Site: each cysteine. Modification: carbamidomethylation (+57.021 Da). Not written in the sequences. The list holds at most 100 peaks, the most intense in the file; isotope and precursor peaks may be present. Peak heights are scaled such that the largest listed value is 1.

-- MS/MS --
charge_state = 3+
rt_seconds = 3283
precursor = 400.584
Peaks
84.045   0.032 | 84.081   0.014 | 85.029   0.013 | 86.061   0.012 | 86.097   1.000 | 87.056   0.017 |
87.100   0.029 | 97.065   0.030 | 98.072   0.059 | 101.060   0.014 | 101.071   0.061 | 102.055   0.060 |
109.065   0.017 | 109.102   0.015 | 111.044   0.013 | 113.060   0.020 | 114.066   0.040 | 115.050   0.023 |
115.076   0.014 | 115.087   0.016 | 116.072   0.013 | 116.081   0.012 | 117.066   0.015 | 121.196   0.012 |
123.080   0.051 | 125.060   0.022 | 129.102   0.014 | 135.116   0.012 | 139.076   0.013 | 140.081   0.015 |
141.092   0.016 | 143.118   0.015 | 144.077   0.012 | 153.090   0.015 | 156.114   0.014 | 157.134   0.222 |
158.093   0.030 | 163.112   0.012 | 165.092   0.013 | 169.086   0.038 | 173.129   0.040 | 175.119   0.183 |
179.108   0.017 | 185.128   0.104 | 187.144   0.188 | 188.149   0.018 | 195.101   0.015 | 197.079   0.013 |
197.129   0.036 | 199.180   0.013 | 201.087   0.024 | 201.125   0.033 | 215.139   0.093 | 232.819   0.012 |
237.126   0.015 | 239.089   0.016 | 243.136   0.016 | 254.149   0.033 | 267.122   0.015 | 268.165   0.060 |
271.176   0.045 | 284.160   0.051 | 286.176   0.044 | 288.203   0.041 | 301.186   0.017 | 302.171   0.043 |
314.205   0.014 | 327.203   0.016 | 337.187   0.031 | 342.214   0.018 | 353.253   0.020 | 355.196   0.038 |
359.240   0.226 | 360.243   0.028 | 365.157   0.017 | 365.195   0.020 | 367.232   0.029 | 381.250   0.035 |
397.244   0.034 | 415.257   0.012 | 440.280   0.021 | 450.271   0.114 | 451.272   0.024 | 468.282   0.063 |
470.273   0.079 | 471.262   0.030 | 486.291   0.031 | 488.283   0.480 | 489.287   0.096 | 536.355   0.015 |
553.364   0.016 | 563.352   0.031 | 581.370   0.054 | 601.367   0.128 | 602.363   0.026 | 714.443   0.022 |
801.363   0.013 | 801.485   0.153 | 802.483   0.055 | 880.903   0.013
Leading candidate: ALTLSLIEAIR 0.99
Modified residues: none; Monoisotopic mass: 1198.7285 Da; Bonds covered: 9 of 10; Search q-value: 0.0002; Taxon: Anaerostipes caccae
Fragment ions:
mz,ion
175.119,y1 +R
288.203,y2 +I
359.240,y3 +A
488.283,y4 +E
601.367,y5 +I
301.186,y5++
801.485,y7 +SL
185.128,b2 +AL
286.176,b3 +T
486.291,b5 +LS
158.093,y1-NH3
271.176,y2-NH3
342.214,y3-NH3
470.273,y4-H2O
268.165,b3-H2O
381.250,b4-H2O
468.282,b5-H2O
581.370,b6-H2O
157.134,a2
173.129,internal LS-CO
187.144,internal LT-CO
197.129,internal LT-H2O
201.087,internal EA
201.125,internal LS
215.139,internal LT
243.136,internal IE
284.160,internal TLS-H2O
302.171,internal TLS
314.205,internal LSL
415.257,internal LTLS
84.045,immonium E-H2O
86.097,immonium L/I
102.055,immonium E
87.100,immonium L/I isotope
188.149,internal LT-CO isotope
360.243,y3 isotope
489.287,y4 isotope
802.483,y7 isotope

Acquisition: Species listed for the study: Anaerostipes caccae and Pseudoramibacter alactolyticus. The peptides come from proteins digested with trypsin. Which instrument and fragmentation? Q Exactive and HCD.